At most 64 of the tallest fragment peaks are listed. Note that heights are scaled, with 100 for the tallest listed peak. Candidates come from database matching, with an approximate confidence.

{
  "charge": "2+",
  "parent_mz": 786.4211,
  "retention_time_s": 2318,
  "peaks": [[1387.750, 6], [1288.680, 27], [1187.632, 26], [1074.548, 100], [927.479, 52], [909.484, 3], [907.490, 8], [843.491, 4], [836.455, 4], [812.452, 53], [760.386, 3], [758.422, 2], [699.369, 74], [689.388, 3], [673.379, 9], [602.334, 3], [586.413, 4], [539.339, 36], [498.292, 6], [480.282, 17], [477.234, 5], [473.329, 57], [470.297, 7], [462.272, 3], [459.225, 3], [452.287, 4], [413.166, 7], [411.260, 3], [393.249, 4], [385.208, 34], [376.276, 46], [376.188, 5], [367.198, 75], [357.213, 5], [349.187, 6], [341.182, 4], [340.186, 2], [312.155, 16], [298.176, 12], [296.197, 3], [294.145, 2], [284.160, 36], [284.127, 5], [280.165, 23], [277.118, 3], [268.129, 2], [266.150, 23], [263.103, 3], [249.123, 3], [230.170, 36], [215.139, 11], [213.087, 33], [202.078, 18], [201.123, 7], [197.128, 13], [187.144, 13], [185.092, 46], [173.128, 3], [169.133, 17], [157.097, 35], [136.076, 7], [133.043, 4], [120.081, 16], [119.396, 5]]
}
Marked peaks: {"1074.548": "y(6)+", "367.198": "b(4)-H2O+", "699.369": "y(3)+", "812.452": "y(4)+", "927.479": "y(5)+", "185.092": "b(2)+", "376.276": "y(1)+", "284.160": "b(3)+", "230.170": "cleaved tag", "539.339": "y(2)+", "157.097": "a(2)+", "385.208": "b(4)+", "1288.680": "y(8)+", "1187.632": "y(7)+", "280.165": "PVT-H2O internal", "266.150": "b(3)-H2O+", "480.282": "b(5)-H2O+", "169.133": "PV-CO internal", "120.081": "imm. F", "197.128": "PV internal", "187.144": "TI-CO internal", "298.176": "PVT internal", "215.139": "TI internal", "201.123": "VT internal", "136.076": "imm. Y", "470.297": "a(5)+", "1387.750": "y(9)+", "498.292": "b(5)+", "477.234": "TIFD internal", "357.213": "a(4)+", "376.188": "IFD internal", "133.043": "imm. C(cam)", "760.386": "b(7)+", "263.103": "FD internal", "411.260": "PVTI internal", "173.128": "VT-CO internal"}
Plausible peptides:
#1 SPVTIFDIC[+57.0215]YK[+229.1629] - 99%
PTMs: carbamidomethylation on C9 and a TMT 6/10/11-plex tag on K11 | Elemental formula: C70[13C]4H115N14[15N]O20S | Precursor mass error: +0.5 ppm | Explained intensity: 80% | Cleavages seen: 9 of 10 | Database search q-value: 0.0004 | Precursor neutral mass: 1570.828 Da | Order not shown by the fragments: S1-P2

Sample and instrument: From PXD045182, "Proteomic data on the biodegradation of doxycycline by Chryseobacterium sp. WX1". Derived from Chryseobacterium sp. P567. Sample details: strain: WX1; material: cells; time: 24 h; medium: doxycycline degradation medium. Digested with trypsin. The peptide ions were fragmented by HCD; the mass spectrometer was Orbitrap Exploris 480.